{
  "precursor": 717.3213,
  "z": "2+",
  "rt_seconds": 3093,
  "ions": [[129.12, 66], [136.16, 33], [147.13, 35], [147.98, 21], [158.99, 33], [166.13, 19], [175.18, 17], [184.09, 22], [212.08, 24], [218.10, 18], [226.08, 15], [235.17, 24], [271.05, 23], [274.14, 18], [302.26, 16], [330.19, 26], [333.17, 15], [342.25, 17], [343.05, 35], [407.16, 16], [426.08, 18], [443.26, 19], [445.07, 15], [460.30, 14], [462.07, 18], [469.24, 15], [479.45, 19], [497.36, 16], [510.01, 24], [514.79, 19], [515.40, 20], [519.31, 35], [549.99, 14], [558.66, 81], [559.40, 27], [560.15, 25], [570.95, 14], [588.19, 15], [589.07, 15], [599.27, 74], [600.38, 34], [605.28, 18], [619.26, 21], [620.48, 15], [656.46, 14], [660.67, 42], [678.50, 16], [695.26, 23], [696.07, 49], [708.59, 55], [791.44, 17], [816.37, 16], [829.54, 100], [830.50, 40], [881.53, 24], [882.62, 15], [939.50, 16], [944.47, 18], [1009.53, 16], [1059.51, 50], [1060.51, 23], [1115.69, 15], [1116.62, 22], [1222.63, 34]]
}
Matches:
1. (+57.02)-GPYDDPNVGEWK (confidence 0.75)
Fragment assignments:
y1-H2O+: 129.12
imm(Y): 136.16
y1+: 147.13
imm(W): 158.99
a2+: 184.09
b2+: 212.08
y2+: 333.17
y4+: 519.31
b5+: 605.28
y11++: 660.67
prec-H2O++: 708.59
b7+: 816.37
y7+: 829.54
y7+ 13C: 830.50
y8+: 944.47
y9+: 1059.51
y9+ 13C: 1060.51
y10+: 1222.63

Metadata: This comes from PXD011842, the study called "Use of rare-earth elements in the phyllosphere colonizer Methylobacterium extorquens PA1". The sample was sourced from Methylorubrum extorquens PA1. The sample: strain: PA1; material: bacterial cells. enzyme=trypsin. Spectra were acquired by HCD fragmentation; the instrument was Orbitrap Fusion. MS2 resolution: low (0.5 m/z tolerance).